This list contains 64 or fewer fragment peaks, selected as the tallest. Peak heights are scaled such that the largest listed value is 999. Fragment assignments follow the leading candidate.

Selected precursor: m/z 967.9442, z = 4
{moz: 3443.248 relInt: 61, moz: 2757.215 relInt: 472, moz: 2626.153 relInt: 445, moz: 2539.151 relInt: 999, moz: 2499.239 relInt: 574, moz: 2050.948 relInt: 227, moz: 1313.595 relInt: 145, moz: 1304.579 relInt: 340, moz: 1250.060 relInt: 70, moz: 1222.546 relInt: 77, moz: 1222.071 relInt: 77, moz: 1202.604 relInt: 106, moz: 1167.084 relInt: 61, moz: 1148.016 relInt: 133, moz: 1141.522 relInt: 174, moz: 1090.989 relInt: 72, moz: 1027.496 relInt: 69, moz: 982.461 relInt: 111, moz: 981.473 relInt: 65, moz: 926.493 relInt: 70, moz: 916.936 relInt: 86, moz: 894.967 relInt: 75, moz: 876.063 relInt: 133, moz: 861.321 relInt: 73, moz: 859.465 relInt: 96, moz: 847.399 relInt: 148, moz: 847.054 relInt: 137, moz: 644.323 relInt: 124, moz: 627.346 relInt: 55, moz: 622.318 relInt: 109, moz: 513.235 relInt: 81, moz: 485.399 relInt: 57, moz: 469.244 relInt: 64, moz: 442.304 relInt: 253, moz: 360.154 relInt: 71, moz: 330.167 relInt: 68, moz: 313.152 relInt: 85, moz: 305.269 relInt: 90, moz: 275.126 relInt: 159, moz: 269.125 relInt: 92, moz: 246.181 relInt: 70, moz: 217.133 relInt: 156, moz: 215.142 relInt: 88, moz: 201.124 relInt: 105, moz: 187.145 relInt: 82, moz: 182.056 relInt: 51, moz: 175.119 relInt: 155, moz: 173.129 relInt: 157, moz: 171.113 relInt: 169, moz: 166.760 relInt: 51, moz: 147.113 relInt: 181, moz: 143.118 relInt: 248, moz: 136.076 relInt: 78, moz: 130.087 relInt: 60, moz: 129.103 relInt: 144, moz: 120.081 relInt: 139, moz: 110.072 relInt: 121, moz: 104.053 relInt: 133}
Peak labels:
104.053: imm(M)
110.072: imm(H)
120.081: imm(F)
136.076: imm(Y)
143.118: a2+
171.113: b2+
173.129: int LS-CO
175.119: y1+
201.124: int LS
269.125: int PNG
360.154: int PFD
622.318: y4+
644.323: b7+
847.054: y21+++
876.063: y22+++
916.936: y15++
981.473: b11-H2O+
982.461: y16++
1141.522: y9+
1148.016: y19++
1304.579: y10+
1313.595: y22++
2050.948: y17+
2539.151: y21+
2626.153: y22+
2757.215: y23+
First choice: GLSTADVSPNGIMSPFDESMTSLNLYHN[Ammonia-loss]GIDFYHR
Conf.: 0.35
Observed mass: 3867.748 Da

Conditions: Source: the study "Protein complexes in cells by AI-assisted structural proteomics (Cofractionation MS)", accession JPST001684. Sample source (organism): Bacillus subtilis subsp. subtilis str. 168. Sample details: strain: 168. The proteins were cleaved with trypsin. MS used: Q Exactive.